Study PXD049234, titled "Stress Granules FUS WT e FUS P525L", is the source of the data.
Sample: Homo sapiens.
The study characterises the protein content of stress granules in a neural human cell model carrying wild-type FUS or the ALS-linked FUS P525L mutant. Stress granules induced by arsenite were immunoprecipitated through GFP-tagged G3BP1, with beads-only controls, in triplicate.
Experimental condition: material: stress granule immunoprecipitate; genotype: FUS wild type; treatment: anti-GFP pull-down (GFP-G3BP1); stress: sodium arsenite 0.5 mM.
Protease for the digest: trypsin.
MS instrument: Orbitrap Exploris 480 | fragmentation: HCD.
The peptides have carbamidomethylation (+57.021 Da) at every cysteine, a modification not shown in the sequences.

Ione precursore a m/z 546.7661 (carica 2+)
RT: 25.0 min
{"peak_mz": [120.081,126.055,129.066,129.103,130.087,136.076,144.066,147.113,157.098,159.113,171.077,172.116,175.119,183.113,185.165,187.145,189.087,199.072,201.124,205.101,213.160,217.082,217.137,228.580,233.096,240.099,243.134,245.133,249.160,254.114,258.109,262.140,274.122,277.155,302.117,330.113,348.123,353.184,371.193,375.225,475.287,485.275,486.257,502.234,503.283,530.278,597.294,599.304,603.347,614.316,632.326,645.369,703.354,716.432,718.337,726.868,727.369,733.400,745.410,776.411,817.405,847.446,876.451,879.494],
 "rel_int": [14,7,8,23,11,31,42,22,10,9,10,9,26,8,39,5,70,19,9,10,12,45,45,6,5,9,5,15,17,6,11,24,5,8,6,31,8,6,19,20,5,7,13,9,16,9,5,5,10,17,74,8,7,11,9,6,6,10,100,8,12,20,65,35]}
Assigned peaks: y6 (745.410), y5 (632.326), a2 (189.087), y7 (876.451), b2 (217.082), internal MI-CO (217.137), b3-H2O (330.113), y2 (262.140), y1-H2O (129.103), y1 (147.113), y3 (375.225), b2-H2O (199.072), internal IEQ (371.193), y5-H2O (614.316), y4 (503.283), internal MI (245.133), y4-NH3 (486.257), internal EQ (258.109), y1-NH3 (130.087), internal TM-CO (205.101), internal EQ-H2O (240.099), internal MIEQ (502.234), b3 (348.123), y4-H2O (485.275), internal IEQ-H2O (353.184), internal IE (243.134), internal TM (233.096)
Proposed peptide: DTMIEQLDK (prob. 99%)
Modified residues: none; Bond coverage: 7 of 8; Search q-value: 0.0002; From protein: Centrobin (CNTROB, Q8N137); Precursor neutral mass: 1091.518 Da; Order taken from the database: D1-T2